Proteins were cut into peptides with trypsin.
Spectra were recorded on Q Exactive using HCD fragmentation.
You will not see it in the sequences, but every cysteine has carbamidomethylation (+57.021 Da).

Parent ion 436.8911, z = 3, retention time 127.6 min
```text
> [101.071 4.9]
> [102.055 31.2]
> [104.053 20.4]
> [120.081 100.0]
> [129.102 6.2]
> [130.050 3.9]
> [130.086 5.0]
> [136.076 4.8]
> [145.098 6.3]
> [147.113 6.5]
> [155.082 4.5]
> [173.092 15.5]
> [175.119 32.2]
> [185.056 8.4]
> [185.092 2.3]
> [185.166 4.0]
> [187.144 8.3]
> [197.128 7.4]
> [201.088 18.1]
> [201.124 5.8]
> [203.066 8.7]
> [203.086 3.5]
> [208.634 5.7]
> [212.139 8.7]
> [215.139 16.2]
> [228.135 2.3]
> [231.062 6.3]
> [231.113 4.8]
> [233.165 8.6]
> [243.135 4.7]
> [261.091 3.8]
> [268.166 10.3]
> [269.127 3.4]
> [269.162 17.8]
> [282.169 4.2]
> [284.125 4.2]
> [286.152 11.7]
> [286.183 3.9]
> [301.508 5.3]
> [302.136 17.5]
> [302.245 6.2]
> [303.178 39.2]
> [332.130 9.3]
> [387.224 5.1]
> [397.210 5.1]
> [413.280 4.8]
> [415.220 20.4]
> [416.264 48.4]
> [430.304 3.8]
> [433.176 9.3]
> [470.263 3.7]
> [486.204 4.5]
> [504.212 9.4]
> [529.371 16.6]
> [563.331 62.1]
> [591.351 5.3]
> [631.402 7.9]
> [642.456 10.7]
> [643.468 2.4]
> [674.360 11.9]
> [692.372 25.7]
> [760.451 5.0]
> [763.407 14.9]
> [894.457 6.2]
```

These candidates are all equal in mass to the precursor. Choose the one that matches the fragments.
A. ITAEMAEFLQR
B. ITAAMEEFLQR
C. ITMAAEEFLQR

Option A. b and y ions with a match: 11 for A, 8 for B and 8 for C.

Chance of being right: 99%
Assignments: y1 = 175.119 | y2 = 303.178 | y3 = 416.264 | y3²⁺ = 208.634 | y4 = 563.331 | y4²⁺ = 282.169 | y5 = 692.372 | y6 = 763.407 | y7 = 894.457 | b2 = 215.139 | b4 = 415.220 | y2-NH3 = 286.152 | y5-H2O = 674.360 | b2-H2O = 197.128 | b3-H2O = 268.166 | b4-H2O = 397.210 | a2 = 187.144 | a4 = 387.224 | int. TA-CO = 145.098 | int. TA-H2O = 155.082 | int. TA = 173.092 | int. AE = 201.088 | int. MA = 203.086 | int. EM = 261.091 | int. TAE-H2O = 284.125 | int. TAE = 302.136 | int. AEM = 332.130 | int. TAEM = 433.176 | imm(Q) = 101.071 | imm(E) = 102.055 | imm(M) = 104.053 | imm(F) = 120.081